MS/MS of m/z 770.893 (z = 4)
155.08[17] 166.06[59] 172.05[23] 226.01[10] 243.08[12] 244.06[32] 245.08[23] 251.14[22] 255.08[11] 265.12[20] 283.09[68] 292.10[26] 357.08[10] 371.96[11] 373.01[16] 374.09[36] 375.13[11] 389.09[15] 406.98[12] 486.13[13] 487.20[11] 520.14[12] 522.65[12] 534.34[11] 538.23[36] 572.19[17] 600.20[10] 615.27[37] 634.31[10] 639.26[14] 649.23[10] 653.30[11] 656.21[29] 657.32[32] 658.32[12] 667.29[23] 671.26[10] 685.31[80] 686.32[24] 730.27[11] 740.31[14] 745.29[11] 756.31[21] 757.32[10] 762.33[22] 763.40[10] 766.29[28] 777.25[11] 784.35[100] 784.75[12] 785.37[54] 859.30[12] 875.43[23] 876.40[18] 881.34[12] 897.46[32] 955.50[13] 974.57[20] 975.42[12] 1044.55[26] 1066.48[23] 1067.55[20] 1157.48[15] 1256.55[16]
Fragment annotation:
y1 +F: 166.06
y2 +V: 265.12
b2 +LH: 251.14
b5 +TDA: 538.23
b7 +FV: 784.35
b8 +P: 881.34
b10 +GQ: 1066.48
b5-H2O: 520.14
a6: 657.32
b6-H2O or y5-H2O: 667.29
y5 or b6: 685.31
b10 13C: 1067.55
Sequence: LHTDAFVPGQPFELQFLVLENEYQVF - high
Monoisotopic mass: 3079.5331 Da | Share of listed intensity explained: 31% | Cleavages seen: 7 of 25 | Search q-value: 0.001 | Measured neutral mass: 3079.543 Da

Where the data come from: Digest: trypsin. The technique used to fragment the peptides was HCD. Low-resolution MS/MS; allow 0.5 m/z on fragment masses.